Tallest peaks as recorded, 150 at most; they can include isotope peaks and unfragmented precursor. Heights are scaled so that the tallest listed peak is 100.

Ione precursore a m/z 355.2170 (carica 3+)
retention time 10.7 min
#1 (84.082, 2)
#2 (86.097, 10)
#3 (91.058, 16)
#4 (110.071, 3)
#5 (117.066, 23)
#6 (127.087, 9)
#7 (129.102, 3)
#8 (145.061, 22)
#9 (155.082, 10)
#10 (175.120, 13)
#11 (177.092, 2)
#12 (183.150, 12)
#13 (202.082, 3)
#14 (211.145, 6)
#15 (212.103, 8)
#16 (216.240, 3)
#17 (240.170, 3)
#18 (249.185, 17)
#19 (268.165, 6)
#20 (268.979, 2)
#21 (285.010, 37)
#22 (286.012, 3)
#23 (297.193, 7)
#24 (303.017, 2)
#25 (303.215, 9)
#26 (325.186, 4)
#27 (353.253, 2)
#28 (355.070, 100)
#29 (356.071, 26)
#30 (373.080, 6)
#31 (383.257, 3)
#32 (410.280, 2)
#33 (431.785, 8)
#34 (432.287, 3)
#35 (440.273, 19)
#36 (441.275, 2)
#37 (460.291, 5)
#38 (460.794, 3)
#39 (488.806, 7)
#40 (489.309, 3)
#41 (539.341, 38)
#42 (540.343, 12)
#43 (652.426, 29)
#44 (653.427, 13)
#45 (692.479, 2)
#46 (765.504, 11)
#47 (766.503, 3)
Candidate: SGGPLIVHKR
Estimated probability: 99%
Elemental formula: C47H82N16O12
Calculated monoisotopic mass: 1062.6298 Da
Backbone bonds with an ion: 9 of 9
Measured neutral mass: 1062.629 Da
Order not fixed by the main ion series: none
Interpreted peaks:
  86.097 L/I immonium
  110.071 H immonium
  117.066 a2+
  127.087 int. GP-CO
  145.061 b2+
  155.082 int. GP
  175.120 y1+
  183.150 int. PL-CO
  202.082 b3+
  211.145 int. PL
  212.103 int. GGP
  268.165 int. GPL
  303.215 y2+
  325.186 int. GGPL
  383.257 y6++
  431.785 y7++
  432.287 y7++ isotope
  440.273 y3+
  441.275 y3+ isotope
  460.291 y8++
  460.794 y8++ isotope
  488.806 y9++
  489.309 y9++ isotope
  539.341 y4+
  540.343 y4+ isotope
  652.426 y5+
  653.427 y5+ isotope
  765.504 y6+
  766.503 y6+ isotope

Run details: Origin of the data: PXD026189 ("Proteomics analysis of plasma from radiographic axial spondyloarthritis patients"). The sample is from Homo sapiens. Sample conditions: material: depleted plasma; treatment: adalimumab; clinical group: axial spondyloarthritis, responder. Protein digestion was performed with trypsin. Analysis was carried out on Q Exactive HF.